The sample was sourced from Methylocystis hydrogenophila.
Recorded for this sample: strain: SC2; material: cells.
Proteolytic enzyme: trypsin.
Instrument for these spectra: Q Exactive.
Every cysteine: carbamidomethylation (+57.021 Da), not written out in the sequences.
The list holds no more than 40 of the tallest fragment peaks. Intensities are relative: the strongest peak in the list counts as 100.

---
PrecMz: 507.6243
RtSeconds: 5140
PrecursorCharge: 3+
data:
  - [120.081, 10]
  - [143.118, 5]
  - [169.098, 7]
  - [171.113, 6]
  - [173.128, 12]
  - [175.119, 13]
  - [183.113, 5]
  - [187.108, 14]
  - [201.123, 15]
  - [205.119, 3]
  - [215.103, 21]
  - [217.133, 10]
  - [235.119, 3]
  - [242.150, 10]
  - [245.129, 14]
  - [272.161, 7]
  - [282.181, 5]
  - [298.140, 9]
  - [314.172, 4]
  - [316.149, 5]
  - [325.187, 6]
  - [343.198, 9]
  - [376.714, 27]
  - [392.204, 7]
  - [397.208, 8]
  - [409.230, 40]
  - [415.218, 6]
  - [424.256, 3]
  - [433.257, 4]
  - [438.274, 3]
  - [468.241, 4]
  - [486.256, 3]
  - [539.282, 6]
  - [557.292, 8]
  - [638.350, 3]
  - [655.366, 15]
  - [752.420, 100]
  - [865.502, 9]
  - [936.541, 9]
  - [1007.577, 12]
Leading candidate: VDVTVAALPFVPHR, confident
PTMs: none
Formula: C71H113N19O18
Monoisotopic mass: 1519.8511 Da
Precursor mass error: -0.0 ppm
Explained intensity: 91%
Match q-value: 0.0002
From protein: aminomethyltransferase (gcvT, A0A3G8M857)
Residues: 361-374
Neutral mass: 1519.851 Da
Residues the ladder does not order: V1-D2, F10-V11, P12-H13
Assignments:
120.081  F immonium
143.118  int(VA-CO)
171.113  int(VA)
173.128  int(VT-CO)
175.119  y1
183.113  int(VT-H2O)
187.108  a2
201.123  int(VT)
205.119  y3++
215.103  b2
217.133  int(PF-CO)
235.119  int(PH)
242.150  int(VAA)
245.129  int(PF)
272.161  int(TVA)
282.181  int(ALP)
298.140  int(DVT-H2O)
314.172  b3
316.149  int(DVT)
343.198  int(TVAA)
376.714  y6++
392.204  y3-NH3
397.208  b4-H2O
409.230  y3
415.218  b4
433.257  y7++
638.350  b7-H2O
655.366  y5
752.420  y6
865.502  y7
936.541  y8
1007.577  y9